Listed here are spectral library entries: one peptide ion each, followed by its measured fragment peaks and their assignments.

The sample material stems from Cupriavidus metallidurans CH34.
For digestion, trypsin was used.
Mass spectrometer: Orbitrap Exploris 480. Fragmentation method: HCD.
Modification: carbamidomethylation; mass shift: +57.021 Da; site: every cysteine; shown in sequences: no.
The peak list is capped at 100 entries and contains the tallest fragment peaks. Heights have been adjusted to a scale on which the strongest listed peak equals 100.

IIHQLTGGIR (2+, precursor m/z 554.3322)
116.070(3)
120.080(3)
138.066(6)
141.102(3)
155.093(20)
158.093(5) <y1-NH3>
166.060(8)
169.096(3)
175.119(29) <y1>
183.150(3)
186.088(3)
197.129(5)
199.180(28) <a2>
201.123(6)
214.156(3)
223.156(3) <int(IH-CO)>
227.176(4) <b2>
229.127(5)
234.124(5)
245.128(3)
246.156(7)
248.114(3)
249.098(11)
251.150(10) <int(IH)>
266.124(27) <int(HQ)>
271.176(2) <y2-NH3>
279.145(5)
289.154(4)
310.213(6)
320.244(2)
326.170(4)
329.186(2)
345.223(3) <y3>
345.694(14)
346.224(5) <b3-H2O>
358.212(4)
359.241(9)
361.199(5)
363.717(3) <y7-H2O++>
364.233(24) <b3>
379.207(7) <int(IHQ)>
381.259(5)
385.217(2) <y4-NH3>
397.205(2)
402.246(10) <y4>
407.210(3)
423.298(5)
423.732(34)
429.290(3)
432.246(6) <y8-H2O++>
441.171(3)
441.251(90) <y8++>
457.281(5)
472.324(12)
480.251(5)
486.267(3) <y5-NH3>
492.296(4) <b4>
494.336(5)
497.792(7) <y9++>
503.293(29) <y5>
508.239(6)
526.253(3)
542.363(3)
545.825(3) <precursor-NH3++>
565.369(5)
569.342(2)
570.359(7)
572.350(2)
577.295(3)
587.352(11)
595.308(3)
599.357(4)
605.284(2)
616.377(73) <y6>
622.321(4)
641.404(8)
679.402(3)
680.374(3)
697.396(4)
698.383(30)
700.411(2)
712.438(11)
714.416(2)
715.412(5)
718.375(7)
719.392(3)
726.426(9) <y7-H2O>
727.412(18) <y7-NH3>
744.435(100) <y7>
744.611(2)
781.466(3)
798.486(5)
809.461(5)
826.482(21)
833.403(19)
851.415(9)
864.470(5) <y8-NH3>
881.495(55) <y8>
926.488(3)
994.577(5) <y9>
Match probability: 90%